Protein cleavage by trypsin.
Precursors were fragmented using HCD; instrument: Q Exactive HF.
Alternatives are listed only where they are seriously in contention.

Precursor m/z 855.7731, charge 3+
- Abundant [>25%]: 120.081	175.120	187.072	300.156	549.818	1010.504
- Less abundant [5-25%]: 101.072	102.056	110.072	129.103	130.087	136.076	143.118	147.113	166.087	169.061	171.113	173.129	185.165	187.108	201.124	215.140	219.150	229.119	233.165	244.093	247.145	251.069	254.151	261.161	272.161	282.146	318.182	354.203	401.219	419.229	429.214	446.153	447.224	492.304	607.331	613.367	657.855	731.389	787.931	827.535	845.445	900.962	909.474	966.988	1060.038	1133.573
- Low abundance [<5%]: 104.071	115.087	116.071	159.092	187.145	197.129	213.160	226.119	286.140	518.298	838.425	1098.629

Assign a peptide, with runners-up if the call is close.
EGLFVSDQDLFTN(deam)DITRPIVER [very strong]

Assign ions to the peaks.
F immonium at 120.08, y_9 2+ at 549.82, y_17 2+ at 1010.50, b_3 at 300.16, y_1 at 175.12, b_2 at 187.07, y_13 2+ at 787.93, y_18 2+ at 1060.04, int FV-CO at 219.15, y_10 2+ at 607.33, b_4-H2O at 429.21, y_15 2+ at 909.47, y_8 2+ at 492.30, y_12 2+ at 731.39, b_4 at 447.22, y_16 2+ at 966.99, a_4 at 419.23, y_19 2+ at 1133.57, int DL-CO at 201.12, y_15-NH3 2+ at 900.96, y_14 2+ at 845.45, b_2-H2O at 169.06, y_11 2+ at 657.86, int VS at 187.11, b_3-H2O at 282.15, int FV at 247.15, int LF-CO at 233.17, y_5 at 613.37, int LF at 261.16, int GLF at 318.18, int GL-CO at 143.12, int IV-CO at 185.17, a_3 at 272.16, int IT at 215.14, int DL at 229.12, int SDQD at 446.15, Q immonium at 101.07, int DQ at 244.09, a_1 at 102.06, int GL at 171.11, int IT-CO at 187.15, int IV at 213.16, y_9 at 1098.63, int IT-H2O at 197.13

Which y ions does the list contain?
y1, y5, y8, y9, y10, y11, y12, y13, y14, y15, y16, y17, y18 and y19.

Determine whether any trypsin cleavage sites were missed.
No site was missed.

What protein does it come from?
Peroxidase (LOC123083170, A0A3B6I4M8, Triticum aestivum), residues 272 to 293; the same sequence is also encoded elsewhere (other genes: 4).